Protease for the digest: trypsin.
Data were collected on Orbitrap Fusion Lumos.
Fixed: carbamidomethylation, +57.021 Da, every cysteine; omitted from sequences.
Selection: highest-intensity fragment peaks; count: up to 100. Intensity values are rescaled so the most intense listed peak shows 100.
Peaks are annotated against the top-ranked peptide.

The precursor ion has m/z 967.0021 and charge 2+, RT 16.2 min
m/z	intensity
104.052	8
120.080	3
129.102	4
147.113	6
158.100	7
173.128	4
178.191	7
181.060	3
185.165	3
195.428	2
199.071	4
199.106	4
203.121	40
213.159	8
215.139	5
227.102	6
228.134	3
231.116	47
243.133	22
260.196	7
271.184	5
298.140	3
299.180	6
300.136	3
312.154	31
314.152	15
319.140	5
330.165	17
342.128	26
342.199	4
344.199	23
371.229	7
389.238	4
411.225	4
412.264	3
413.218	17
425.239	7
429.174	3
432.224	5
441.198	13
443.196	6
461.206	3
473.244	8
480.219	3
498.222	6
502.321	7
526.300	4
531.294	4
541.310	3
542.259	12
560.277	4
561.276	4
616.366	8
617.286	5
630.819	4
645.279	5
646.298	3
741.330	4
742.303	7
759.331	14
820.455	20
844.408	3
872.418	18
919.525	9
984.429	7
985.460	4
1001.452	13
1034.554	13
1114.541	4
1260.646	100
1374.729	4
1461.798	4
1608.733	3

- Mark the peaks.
  immonium M: 104.052
immonium F: 120.080
y1-18: 129.102
y1: 147.113
int VL-28: 185.165
int PE-28: 199.106
a2: 203.121
int VL: 213.159
int LE-28: 215.139
int PE: 227.102
int NI: 228.134
b2: 231.116
int LE: 243.133
y2: 260.196
int LES-18: 312.154
int GFN: 319.140
int LES: 330.165
int PED: 342.128
int VLE: 342.199
b3: 344.199
y3-18: 371.229
y3: 389.238
int GFNI: 432.224
int PEDV: 441.198
b4: 473.244
int PEDVG: 498.222
y4: 502.321
b5-18: 542.259
b5: 560.277
y5: 616.366
y11(2+): 630.819
y7: 820.455
y8: 919.525
y9: 1034.554
y11: 1260.646

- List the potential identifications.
  1. MVLESLPEDVGFNIEIK (confidence 0.99)